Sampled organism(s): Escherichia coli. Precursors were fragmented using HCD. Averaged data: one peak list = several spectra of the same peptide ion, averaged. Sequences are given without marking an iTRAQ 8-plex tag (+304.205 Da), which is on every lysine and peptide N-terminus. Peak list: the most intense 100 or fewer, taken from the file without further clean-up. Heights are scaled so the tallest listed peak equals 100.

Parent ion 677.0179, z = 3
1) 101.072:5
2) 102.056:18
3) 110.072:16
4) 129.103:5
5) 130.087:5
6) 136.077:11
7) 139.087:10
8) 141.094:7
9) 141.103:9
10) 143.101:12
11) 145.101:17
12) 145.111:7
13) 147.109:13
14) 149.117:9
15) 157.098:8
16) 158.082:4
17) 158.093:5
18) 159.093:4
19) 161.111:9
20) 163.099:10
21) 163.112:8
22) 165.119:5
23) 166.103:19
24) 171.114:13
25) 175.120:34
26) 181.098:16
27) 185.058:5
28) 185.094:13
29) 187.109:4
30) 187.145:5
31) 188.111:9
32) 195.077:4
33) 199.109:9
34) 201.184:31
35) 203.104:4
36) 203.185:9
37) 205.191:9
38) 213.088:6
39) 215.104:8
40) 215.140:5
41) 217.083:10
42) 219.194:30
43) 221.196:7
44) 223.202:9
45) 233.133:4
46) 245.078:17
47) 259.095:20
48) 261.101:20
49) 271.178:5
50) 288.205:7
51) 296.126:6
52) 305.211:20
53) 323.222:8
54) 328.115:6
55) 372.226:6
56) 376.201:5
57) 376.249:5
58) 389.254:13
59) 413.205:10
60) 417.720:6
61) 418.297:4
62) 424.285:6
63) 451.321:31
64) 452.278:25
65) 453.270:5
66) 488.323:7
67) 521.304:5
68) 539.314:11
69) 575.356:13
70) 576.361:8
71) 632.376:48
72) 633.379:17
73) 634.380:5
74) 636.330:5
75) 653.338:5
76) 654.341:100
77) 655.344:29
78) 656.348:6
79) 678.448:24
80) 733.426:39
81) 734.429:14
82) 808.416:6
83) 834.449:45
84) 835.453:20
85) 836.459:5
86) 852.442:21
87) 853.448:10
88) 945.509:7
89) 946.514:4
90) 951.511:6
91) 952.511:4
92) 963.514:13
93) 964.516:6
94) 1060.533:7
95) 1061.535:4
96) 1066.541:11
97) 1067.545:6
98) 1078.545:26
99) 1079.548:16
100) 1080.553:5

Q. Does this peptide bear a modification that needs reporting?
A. No modification to report.

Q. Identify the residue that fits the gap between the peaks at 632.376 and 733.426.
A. For a gap of 101.050, the match is threonine (T), with residue mass 101.048.

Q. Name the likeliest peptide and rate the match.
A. FSDPTVDETTGSVTLR (0.99)

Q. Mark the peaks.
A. y1 +R (175.120), y2 +L (288.205), y3 +T (389.254), y4 +V (488.323), y5 +S (575.356), y6 +G (632.376), y7 +T (733.426), y9 +ET (963.514), y10 +D (1078.545), b1 +F (452.278), b2 +S (539.314), b3 +D (654.341), b5 +PT (852.442), b6 +V (951.511), b7 +D (1066.541), y1-17 (158.093), y2-17 (271.178), y3-17 (372.226), y9-18 (945.509), y10-18 (1060.533), b2-18 (521.304), b3-18 (636.330), a1 (424.285), PT-28 internal (171.114), PT-18 internal (181.098), DP-28 internal (185.094), SV internal (187.109), TL-28 internal (187.145), PT internal (199.109), TT internal (203.104), DP internal (213.088), VD internal (215.104), TL internal (215.140), DE-28 internal (217.083), DE internal (245.078), DPTV internal (413.205), imm E (102.056), intact tag (305.211), y5 M+1 (576.361), y6 M+1 (633.379), y6 M+2 (634.380), b3 M+1 (655.344), b3 M+2 (656.348), y7 M+1 (734.429), b5 M+1 (853.448), y9-18 M+1 (946.514), b6 M+1 (952.511), y9 M+1 (964.516), y10-18 M+1 (1061.535), b7 M+1 (1067.545), y10 M+1 (1079.548), y10 M+2 (1080.553)

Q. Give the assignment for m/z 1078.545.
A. Identity of m/z 1078.545: y10 - the last 10 residues (DETTGSVTLR), charge 1+.